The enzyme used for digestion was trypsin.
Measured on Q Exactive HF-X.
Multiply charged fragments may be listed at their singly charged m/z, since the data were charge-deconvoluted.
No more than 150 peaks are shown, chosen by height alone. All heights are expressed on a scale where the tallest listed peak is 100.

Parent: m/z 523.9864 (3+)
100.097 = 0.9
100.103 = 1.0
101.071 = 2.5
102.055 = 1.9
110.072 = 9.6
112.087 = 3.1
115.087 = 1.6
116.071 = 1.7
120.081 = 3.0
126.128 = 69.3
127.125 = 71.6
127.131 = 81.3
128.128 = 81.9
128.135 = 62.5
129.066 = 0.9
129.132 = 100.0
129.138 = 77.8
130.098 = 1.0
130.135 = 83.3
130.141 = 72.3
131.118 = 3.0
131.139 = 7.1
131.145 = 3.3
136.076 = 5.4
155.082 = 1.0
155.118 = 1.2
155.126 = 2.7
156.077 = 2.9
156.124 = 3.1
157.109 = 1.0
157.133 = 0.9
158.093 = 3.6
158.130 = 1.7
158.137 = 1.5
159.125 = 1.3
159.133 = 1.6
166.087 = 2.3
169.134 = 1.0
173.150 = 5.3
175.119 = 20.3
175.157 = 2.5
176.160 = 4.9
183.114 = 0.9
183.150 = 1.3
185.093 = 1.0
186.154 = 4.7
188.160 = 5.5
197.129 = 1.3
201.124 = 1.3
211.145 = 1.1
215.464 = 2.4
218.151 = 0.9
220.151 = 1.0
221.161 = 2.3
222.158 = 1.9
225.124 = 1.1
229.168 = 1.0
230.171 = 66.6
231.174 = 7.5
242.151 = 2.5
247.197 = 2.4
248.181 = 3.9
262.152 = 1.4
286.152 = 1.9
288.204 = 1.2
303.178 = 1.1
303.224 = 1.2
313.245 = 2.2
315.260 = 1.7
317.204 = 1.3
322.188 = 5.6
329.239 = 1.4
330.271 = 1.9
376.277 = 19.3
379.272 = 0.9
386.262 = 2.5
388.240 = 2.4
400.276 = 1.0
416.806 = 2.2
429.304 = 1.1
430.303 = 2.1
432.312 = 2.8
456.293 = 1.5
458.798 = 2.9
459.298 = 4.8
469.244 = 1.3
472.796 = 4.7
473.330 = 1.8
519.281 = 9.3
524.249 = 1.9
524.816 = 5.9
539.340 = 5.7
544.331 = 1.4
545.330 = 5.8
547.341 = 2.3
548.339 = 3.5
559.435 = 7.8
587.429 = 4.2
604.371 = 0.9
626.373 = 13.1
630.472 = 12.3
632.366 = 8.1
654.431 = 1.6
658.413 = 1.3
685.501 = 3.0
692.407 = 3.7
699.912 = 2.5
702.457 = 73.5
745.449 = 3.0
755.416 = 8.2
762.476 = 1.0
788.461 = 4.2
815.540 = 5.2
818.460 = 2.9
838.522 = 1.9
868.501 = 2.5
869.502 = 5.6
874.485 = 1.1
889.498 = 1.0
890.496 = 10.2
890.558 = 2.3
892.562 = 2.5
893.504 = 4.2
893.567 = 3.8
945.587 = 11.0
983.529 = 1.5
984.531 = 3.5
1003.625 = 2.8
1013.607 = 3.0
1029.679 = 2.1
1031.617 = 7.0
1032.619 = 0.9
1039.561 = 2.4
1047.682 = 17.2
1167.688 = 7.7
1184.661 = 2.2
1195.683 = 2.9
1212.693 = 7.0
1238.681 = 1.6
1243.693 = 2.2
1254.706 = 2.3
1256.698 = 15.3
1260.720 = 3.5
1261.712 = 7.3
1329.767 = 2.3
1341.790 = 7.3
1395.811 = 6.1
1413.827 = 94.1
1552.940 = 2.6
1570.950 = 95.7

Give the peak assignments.
y1+ +K[TMT6plex] at 376.28 | y2+ +Y at 539.34 | y3+ +S at 626.37 | y4+ +E at 755.42 | y5+ +I at 868.50 | y6+ +D at 983.53 | b1+ +[TMT6plex]-K[TMT6plex] at 587.43 | b2+ +D at 702.46 | b3+ +I at 815.54 | b4++ +E at 472.80 | b5+ +S at 1031.62 | b5-H2O+ at 1013.61 | a1+ at 559.44 | a5+ at 1003.63 | imm. E at 102.06 | imm. Y at 136.08 | intact tag at 230.17 | tag reporter at 126.13 | tag reporter at 127.13 | tag reporter at 127.13 | tag reporter at 128.13 | tag reporter at 128.14 | tag reporter at 129.13 | tag reporter at 129.14 | tag reporter at 130.14 | tag reporter at 130.14 | tag reporter at 131.14 | tag reporter at 131.15 | intact tag iso1 at 231.17 | b5+ iso1 at 1032.62

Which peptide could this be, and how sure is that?
[TMT6plex]-K[TMT6plex]DIESYK[TMT6plex], near certain, 99%

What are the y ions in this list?
y1, y2, y3, y4, y5 and y6.